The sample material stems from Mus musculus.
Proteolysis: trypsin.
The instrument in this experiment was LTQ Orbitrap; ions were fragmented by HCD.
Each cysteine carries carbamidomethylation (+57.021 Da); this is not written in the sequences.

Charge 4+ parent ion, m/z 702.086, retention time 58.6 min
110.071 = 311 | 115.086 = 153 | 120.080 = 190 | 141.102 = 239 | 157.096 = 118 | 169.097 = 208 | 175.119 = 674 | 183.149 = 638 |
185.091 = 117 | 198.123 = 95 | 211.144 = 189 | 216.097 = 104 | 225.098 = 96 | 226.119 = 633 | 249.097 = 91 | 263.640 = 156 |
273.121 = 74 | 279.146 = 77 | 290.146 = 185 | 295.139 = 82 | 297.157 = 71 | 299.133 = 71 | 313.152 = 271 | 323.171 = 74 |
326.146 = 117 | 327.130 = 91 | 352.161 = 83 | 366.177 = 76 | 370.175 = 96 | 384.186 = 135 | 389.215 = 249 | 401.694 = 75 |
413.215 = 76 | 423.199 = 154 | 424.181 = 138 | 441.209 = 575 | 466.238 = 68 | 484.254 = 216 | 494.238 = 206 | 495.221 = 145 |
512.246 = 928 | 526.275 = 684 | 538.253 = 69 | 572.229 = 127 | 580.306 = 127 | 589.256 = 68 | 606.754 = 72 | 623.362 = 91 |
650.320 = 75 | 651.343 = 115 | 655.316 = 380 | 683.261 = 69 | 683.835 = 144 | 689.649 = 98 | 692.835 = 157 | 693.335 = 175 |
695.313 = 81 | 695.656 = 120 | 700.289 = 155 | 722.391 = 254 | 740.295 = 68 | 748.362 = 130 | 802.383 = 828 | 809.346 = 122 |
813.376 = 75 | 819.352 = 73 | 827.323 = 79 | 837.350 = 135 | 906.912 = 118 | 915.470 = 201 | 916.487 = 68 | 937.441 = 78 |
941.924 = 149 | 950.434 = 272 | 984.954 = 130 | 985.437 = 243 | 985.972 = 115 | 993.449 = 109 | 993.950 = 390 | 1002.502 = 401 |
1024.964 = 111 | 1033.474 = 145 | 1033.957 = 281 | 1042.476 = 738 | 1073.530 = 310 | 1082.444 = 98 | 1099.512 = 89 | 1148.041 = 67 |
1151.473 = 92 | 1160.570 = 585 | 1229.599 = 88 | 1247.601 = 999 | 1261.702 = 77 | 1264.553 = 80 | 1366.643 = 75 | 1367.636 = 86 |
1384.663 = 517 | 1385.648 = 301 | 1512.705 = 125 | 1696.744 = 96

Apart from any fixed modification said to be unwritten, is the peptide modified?
No modification to report.

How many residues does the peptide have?
Its length is 27 residues.

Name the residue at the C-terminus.
Arginine (R).

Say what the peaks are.
- y1 +R, 175.119
- y2 +D, 290.146
- y3 +V, 389.215
- y4 +H, 526.275
- y4²⁺, 263.640
- y5 +E, 655.316
- y6 +F, 802.383
- y6²⁺, 401.694
- y7 +I, 915.470
- y8 +S, 1002.502
- y9 +A, 1073.530
- y10 +S, 1160.570
- y11 +S, 1247.601
- y12 +H, 1384.663
- y12²⁺, 692.835
- y13 +Q, 1512.705
- y16²⁺ +GNE, 906.912
- y17²⁺ +S, 950.434
- y18²⁺ +S, 993.950
- y19²⁺ +P, 1042.476
- y19³⁺, 695.313
- y26²⁺, 1367.636
- b2 +AP, 169.097
- b3 +Q, 297.157
- b4 +S, 384.186
- b5 +G, 441.209
- b6 +A, 512.246
- b8 +PL, 722.391
- y2-NH3, 273.121
- y11-H2O, 1229.599
- y12-H2O, 1366.643
- y12-H2O²⁺, 683.835
- y17-NH3²⁺, 941.924
- y18-H2O²⁺, 984.954
- y18-NH3²⁺, 985.437
- y19-H2O²⁺, 1033.474
- y19-NH3²⁺, 1033.957
- b3-H2O, 279.146
- b4-H2O, 366.177
- b5-H2O, 423.199
- b5-NH3, 424.181
- b6-H2O, 494.238
- b6-NH3, 495.221
- a2, 141.102
- a5, 413.215
- a6, 484.254
- PS-CO internal, 157.096
- PL-CO internal, 183.149
- PS internal, 185.091
- PQ-CO internal, 198.123
- PL internal, 211.144
- QS internal, 216.097
- HS internal, 225.098
- PQ internal, 226.119
- PQS-H2O internal, 295.139
- PQS internal, 313.152
- HVD internal, 352.161
- PQSG internal, 370.175
- PSSGNE internal, 572.229
- imm. H, 110.071
- imm. F, 120.080
- y12²⁺ iso1, 693.335

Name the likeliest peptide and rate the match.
{"APQSGAPLPSSGNEQHSSASIFEHVDR": 0.99}

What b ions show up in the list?
b2, b3, b4, b5, b6 and b8.

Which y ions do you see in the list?
y1, y2, y3, y4, y5, y6, y7, y8, y9, y10, y11, y12, y13, y16, y17, y18, y19 and y26.

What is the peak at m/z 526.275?
You are looking at y4 at m/z 526.275, which corresponds to the last 4 residues (HVDR), charge 1+.